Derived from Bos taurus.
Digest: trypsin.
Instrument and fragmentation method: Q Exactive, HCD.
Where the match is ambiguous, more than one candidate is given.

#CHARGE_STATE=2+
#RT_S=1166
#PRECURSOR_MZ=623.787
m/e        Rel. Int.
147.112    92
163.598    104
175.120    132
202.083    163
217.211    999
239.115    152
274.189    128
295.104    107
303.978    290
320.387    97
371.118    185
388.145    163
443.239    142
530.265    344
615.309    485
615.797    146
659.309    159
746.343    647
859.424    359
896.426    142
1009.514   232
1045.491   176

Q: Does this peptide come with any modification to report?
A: No reportable modification.

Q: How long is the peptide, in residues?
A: 13 residues long.

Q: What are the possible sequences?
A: SNGEISESPGGGR - 0.99

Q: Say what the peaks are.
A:
m/z 746.343: y8
m/z 859.424: y9
m/z 530.265: y6
m/z 371.118: b4-NH3
m/z 1045.491: y11
m/z 388.145: b4
m/z 202.083: b2
m/z 659.309: y7
m/z 443.239: y5
m/z 175.120: y1

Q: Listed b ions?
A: b2 and b4.

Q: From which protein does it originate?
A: Bromodomain PHD finger transcription factor (BPTF, F1N3U7), residues 762 to 774.

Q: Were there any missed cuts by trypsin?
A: The peptide contains none.

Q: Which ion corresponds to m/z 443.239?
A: For m/z 443.239, the assignment is y5: the last 5 residues (PGGGR), charge 1+.